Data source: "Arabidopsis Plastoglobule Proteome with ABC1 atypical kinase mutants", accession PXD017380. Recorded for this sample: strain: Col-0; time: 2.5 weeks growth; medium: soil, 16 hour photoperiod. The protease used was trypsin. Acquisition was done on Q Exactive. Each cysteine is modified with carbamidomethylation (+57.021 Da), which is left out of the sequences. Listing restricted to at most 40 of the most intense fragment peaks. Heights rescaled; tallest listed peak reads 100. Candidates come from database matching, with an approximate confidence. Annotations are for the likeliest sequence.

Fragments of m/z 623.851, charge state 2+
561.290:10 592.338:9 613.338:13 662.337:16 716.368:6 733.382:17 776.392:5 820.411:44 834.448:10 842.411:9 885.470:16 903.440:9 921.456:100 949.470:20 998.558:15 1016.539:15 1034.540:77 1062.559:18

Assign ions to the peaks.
{"561.29": "y5", "662.34": "y6", "733.38": "y7", "820.41": "y8", "903.44": "y9-H2O", "921.46": "y9", "1016.54": "y10-H2O", "1034.54": "y10"}

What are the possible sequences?
VLITSATLDGEK
P(correct): 99%

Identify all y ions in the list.
y5, y6, y7, y8, y9 and y10.

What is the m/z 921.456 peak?
For m/z 921.456, the assignment is y9: the last 9 residues (TSATLDGEK), charge 1+.

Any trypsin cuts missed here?
Count: 0.

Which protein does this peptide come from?
Probable pre-mRNA-splicing factor ATP-dependent RNA helicase DEAH4 (At1g27900, Q93Y16), residues 153 to 164; it is shared, with other genes numbering 1.